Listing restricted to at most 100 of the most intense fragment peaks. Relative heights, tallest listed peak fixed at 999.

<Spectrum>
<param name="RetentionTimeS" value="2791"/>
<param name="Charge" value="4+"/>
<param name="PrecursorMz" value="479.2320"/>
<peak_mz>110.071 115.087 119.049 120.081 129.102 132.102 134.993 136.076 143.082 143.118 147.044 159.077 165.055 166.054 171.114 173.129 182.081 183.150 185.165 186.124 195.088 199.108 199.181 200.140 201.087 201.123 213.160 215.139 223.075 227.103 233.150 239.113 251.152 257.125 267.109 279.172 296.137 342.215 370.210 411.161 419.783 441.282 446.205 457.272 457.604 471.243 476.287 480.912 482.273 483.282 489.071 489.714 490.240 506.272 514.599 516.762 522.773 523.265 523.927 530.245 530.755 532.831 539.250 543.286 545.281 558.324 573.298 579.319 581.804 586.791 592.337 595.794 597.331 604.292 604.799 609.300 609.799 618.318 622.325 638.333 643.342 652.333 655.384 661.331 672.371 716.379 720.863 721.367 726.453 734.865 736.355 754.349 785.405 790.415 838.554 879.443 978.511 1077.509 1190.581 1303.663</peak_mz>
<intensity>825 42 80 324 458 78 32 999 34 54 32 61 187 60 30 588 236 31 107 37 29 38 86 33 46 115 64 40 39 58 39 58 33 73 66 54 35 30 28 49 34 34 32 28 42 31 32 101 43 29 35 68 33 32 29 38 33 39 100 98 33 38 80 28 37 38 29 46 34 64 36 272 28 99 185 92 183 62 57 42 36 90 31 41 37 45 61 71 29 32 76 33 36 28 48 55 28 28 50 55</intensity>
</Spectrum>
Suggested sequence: TGHDITEHSVLIHEYY (high, 99%)
Mods: none
Precursor mass error: +1.7 ppm
Share of listed intensity explained: 40%
Bonds covered: 12 of 15
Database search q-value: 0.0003
Protein's organism: Homo sapiens
Measured neutral mass: 1912.899 Da
Stretches of unproven order: T1-G2, I5-E7
Fragment matches: 182.081 is y1 +Y | 159.077 is b2 +TG | 296.137 is b3 +H | 411.161 is b4 +D | 754.349 is b7 +ITE | 446.205 is b8^2+ +H | 489.714 is b9^2+ +S | 1077.509 is b10 +V | 539.250 is b10^2+ | 1190.581 is b11 +L | 595.794 is b11^2+ | 1303.663 is b12 +I | 652.333 is b12^2+ | 720.863 is b13^2+ +H | 480.912 is b13^3+ | 523.927 is b14^3+ +E | 530.245 is b10-18^2+ | 586.791 is b11-18^2+ | 643.342 is b12-18^2+ | 110.071 is imm(H) | 136.076 is imm(Y) | 721.367 is b13^2+ isotope
Another precursor seems to contribute: AAKAVGKVIPELNGKLTGM(+15.99) [z=4] - 143.082 is b2 | 166.054 is y1 | 223.075 is y2 | 342.215 is b4 | 441.282 is b5 | 622.325 is y6 | 838.554 is b9

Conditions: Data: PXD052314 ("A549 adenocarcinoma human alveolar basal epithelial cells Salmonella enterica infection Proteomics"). Organisms in this study: Escherichia coli and Homo sapiens. Was there a digestion step? No, the peptides were measured without protease treatment. The mass spectrometer used was Orbitrap Exploris 480, with HCD as the fragmentation method.